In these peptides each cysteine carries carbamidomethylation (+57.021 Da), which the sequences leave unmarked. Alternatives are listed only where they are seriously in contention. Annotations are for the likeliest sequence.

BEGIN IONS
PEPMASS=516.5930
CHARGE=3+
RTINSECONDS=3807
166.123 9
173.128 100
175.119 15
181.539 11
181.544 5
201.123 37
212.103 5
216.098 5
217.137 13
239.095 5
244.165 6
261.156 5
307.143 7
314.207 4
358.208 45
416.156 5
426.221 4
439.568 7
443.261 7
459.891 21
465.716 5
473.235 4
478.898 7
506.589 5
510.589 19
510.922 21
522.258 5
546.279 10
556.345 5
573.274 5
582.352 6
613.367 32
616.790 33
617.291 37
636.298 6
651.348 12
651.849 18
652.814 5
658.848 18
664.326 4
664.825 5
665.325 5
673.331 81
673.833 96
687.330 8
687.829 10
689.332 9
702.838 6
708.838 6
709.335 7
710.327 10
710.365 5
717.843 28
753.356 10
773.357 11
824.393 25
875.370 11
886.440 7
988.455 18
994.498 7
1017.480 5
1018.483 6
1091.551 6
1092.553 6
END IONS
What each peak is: -
Interpretation: unidentified

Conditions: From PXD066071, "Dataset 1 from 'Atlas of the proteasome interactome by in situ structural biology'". Sample: Homo sapiens. In situ photo-crosslinking (SDA, UV) of HCT116 cells with a tagged proteasome subunit, followed by pull-down and crosslinking mass spectrometry to map proteasome interactions. These runs are size-exclusion fractions of enriched crosslinked peptides from the 26S proteasome, measured with a BoxCar method. Conditions of this sample: treatment: in situ SDA crosslinking with UV; fraction: SEC fraction 9. Proteolysis: trypsin. The peptides were measured on Orbitrap Eclipse.